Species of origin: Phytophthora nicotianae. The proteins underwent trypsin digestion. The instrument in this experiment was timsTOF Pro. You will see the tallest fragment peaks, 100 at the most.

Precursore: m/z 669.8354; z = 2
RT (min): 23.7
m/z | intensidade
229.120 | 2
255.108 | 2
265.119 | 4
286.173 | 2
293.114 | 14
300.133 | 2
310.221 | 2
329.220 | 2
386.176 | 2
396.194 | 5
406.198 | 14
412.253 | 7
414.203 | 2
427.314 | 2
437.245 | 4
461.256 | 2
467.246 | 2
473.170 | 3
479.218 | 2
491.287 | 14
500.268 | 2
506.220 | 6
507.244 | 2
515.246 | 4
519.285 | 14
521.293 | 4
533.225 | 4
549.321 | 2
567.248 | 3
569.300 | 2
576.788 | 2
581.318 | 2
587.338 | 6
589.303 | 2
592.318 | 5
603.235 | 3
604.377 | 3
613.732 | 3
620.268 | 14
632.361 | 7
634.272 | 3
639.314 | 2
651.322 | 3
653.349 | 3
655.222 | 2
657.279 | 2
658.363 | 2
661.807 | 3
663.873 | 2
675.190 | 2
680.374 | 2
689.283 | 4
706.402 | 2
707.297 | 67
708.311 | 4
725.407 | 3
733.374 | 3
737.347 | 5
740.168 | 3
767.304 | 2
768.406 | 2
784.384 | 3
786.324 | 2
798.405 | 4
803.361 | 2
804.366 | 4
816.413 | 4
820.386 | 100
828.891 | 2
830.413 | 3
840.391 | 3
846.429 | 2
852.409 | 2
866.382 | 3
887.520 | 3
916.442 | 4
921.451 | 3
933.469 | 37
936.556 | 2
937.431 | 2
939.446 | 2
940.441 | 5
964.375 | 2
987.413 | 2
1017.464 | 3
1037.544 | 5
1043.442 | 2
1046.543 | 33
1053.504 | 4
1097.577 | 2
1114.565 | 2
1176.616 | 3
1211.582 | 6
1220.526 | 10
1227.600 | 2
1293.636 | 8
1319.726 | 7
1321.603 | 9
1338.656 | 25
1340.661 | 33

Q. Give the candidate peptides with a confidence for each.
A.
  YELIISNSEDR - 99%

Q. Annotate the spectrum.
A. y7 at 820.39 | y6 at 707.30 | y8 at 933.47 | y9 at 1046.54 | precursor at 1338.66 | b4 at 519.29 | b3 at 406.20 | a4 at 491.29 | b2 at 293.11 | y5 at 620.27 | b5 at 632.36 | y4 at 506.22 | a2 at 265.12 | b7-17 at 816.41 | y6-18 at 689.28 | y8-17 at 916.44 | y5-17 at 603.24 | y7-17 at 803.36

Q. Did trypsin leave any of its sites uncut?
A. Zero missed sites.